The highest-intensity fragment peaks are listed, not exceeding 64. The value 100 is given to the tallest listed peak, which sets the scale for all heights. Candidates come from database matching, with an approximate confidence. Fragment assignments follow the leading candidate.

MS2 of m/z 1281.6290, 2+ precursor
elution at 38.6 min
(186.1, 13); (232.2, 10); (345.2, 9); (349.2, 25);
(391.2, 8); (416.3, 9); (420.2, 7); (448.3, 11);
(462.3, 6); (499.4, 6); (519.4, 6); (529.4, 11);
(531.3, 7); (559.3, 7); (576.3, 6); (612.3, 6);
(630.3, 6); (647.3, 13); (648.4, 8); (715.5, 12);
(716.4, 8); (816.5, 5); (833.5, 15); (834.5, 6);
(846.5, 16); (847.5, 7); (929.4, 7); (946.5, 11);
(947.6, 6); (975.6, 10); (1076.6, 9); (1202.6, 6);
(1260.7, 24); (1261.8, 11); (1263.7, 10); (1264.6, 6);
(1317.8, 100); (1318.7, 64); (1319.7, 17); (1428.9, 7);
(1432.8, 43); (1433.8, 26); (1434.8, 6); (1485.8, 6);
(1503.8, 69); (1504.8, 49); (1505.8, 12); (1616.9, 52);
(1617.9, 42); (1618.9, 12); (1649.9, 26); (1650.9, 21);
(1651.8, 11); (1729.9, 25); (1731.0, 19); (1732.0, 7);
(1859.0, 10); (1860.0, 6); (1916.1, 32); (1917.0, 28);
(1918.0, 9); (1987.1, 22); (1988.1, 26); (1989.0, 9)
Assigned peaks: 1317.8 is y13, 1503.8 is y15, 1318.7 is y13 isotope, 1616.9 is y16, 1504.8 is y15 isotope, 1432.8 is y14, 1617.9 is y16 isotope, 1916.1 is y19, 1917.0 is y19 isotope, 1433.8 is y14 isotope, 1988.1 is y20 isotope, 1729.9 is y17, 349.2 is b3, 1260.7 is y12, 1987.1 is y20, 1731.0 is y17 isotope, 846.5 is y8, 833.5 is b8, 186.1 is b2, 647.3 is b6, 715.5 is y7, 1261.8 is y12 isotope, 529.4 is y5, 946.5 is b9, 448.3 is b4, 1859.0 is y18, 975.6 is y9, 232.2 is y2, 416.3 is y4, 345.2 is y3, 1076.6 is y10, 847.5 is y8 isotope, 420.2 is a4, 559.3 is b5-NH3, 929.4 is b9-NH3, 834.5 is b8 isotope, 630.3 is b6-NH3, 576.3 is b5, 1860.0 is y18 isotope, 947.6 is b9 isotope, 1485.8 is y15-H2O, 816.5 is b8-NH3
Possible sequences:
- GQYVQAGEIIADGPSTEMGELALGR, confident, 99%
Modifications: none
Formula: C109H176N30O39S
Theoretical neutral mass: 2561.2432 Da
Share of listed intensity explained: 80%
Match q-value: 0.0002

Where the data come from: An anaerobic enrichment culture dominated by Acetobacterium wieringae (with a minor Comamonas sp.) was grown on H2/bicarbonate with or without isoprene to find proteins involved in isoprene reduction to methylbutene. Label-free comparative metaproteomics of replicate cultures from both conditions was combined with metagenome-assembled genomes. Conditions of this sample: organism: enrichment culture (Acetobacterium wieringae and Comamonas sp.); material: cells; medium: H2/bicarbonate minimal medium; treatment: isoprene; time: 10 days. Cleavage enzyme: trypsin. Acquisition details: instrument Orbitrap Fusion Lumos, fragmentation HCD. MS2 resolution: low (0.5 m/z tolerance).